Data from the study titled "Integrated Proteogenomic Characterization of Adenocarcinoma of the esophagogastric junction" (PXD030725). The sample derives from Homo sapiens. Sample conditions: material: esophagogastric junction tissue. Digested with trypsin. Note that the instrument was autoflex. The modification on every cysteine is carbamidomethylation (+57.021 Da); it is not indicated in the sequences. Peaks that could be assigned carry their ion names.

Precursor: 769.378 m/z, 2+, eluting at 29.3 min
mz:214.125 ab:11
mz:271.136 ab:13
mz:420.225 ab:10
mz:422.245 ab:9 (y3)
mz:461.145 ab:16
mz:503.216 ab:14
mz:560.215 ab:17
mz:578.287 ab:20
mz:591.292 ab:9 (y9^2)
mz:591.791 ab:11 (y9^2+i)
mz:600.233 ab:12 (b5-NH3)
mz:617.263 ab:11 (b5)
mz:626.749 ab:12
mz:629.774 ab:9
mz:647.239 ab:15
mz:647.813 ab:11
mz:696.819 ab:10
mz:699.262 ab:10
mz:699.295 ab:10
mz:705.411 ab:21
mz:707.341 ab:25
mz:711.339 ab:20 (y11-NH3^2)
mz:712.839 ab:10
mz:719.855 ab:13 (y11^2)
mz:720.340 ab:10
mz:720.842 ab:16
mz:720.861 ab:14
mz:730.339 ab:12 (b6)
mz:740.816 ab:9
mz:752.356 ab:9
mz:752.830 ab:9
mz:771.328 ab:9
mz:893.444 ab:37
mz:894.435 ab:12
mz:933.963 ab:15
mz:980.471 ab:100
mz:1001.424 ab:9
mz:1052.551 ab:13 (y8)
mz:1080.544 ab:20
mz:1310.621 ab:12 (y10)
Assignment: VQEEMLKEEFQK
Certainty: very high, 99%
Close rivals: -
PTMs: none; Chemical formula: C67H108N16O23S; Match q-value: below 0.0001; Protein: Guanylate-binding protein 4 (GBP4, Q96PP9); Residues: 570-581; Precursor neutral mass: 1536.741 Da
Likely also present: GNCEVSSVEGTLCK, 2+, precursor 770.34. Ions: b4 461.145, b5 560.215, y6 707.341, y8 893.444, y9 980.471